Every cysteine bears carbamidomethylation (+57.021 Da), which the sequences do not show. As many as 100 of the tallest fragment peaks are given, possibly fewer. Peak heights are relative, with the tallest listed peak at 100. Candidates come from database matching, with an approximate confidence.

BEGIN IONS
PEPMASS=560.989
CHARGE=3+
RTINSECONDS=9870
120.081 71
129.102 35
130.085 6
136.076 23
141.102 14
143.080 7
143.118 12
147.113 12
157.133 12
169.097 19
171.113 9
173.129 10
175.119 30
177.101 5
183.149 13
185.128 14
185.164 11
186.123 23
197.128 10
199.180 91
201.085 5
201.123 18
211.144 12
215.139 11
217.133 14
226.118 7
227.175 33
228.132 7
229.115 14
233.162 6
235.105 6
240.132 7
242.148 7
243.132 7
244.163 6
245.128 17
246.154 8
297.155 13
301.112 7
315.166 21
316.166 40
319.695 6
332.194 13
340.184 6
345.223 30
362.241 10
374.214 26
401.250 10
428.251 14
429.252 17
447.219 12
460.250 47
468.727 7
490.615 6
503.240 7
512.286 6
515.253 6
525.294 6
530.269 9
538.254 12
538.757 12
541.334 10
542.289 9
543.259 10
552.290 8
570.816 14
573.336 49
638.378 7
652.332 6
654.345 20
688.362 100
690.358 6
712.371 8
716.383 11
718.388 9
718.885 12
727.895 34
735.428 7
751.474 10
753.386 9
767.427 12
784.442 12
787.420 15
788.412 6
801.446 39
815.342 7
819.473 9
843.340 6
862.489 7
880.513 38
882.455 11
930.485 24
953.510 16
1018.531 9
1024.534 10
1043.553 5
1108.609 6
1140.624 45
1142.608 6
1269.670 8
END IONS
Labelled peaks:
175.12  y1 +R
246.15  y2 +A
345.22  y3 +V
460.25  y4 +D
573.34  y5 +L
688.36  y6 +D
801.45  y7 +I
930.49  y8 +E
1140.62  y10 +PL
570.82  y10(2+)
1269.67  y11 +E
727.90  y13(2+) +GK
784.44  y14(2+) +L
227.18  b2 +LL
541.33  b5 +GKE
319.70  b6(2+) +P
751.47  b7 +L
880.51  b8 +E
718.89  y13-H2O(2+)
199.18  a2
143.12  LG-CO internal
171.11  LG internal
183.15  PL-CO internal
186.12  GK internal
211.14  PL internal
215.14  LE-CO internal
243.13  LE internal
297.16  GKE-H2O internal
315.17  GKE internal
340.18  EPL internal
428.25  LGKE internal
Likeliest peptide: LLGKEPLEIDLDVAR
Estimated confidence: 0.99
Formula: C75H129N19O24
Monoisotopic mass: 1679.9458 Da
Matched intensity: 49%
Bond coverage: 13 of 14
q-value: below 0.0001
Residues whose order the peaks leave open: G3-K4

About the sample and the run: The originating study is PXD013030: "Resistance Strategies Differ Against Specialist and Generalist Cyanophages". The sample: organism: Synechococcus; treatment: cyanophage infection. Enzyme used for proteolysis: trypsin. The peptide ions were fragmented by HCD; the mass spectrometer was Q Exactive.